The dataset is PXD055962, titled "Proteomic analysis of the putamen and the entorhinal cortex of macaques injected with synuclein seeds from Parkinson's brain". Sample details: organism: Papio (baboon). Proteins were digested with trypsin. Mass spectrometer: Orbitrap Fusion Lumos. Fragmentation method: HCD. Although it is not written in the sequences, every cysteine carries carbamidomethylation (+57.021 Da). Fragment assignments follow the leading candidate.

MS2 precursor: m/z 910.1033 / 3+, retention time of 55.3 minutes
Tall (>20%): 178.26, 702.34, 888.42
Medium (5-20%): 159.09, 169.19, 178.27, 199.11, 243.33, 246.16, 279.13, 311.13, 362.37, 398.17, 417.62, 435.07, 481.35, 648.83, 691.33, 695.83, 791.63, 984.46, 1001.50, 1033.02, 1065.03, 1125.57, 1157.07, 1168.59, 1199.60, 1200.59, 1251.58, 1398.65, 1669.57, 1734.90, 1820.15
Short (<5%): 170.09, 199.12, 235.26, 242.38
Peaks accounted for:
* 159.09 = imm W
* 246.16 = y_2
* 311.13 = b_3-18
* 398.17 = b_4-18
* 648.83 = y_11^2+
* 702.34 = y_6
* 888.42 = y_7
* 1001.50 = y_8
* 1033.02 = y_19-64^2+
* 1065.03 = y_19^2+
* 1157.07 = y_21^2+
* 1168.59 = y_22-64^2+
* 1199.60 = y_10
* 1200.59 = y_22^2+
Sequences that fit:
1. EAQSPSPPHPISM(ox)GPPTLWPETEAR: 0.90
Mods: oxidation on M13
Mass error: -3.0 ppm
Share of listed intensity explained: 43%
Protein: Microtubule associated protein 1A (MAP1A, A0A096NSP2)
Residues: 2136-2160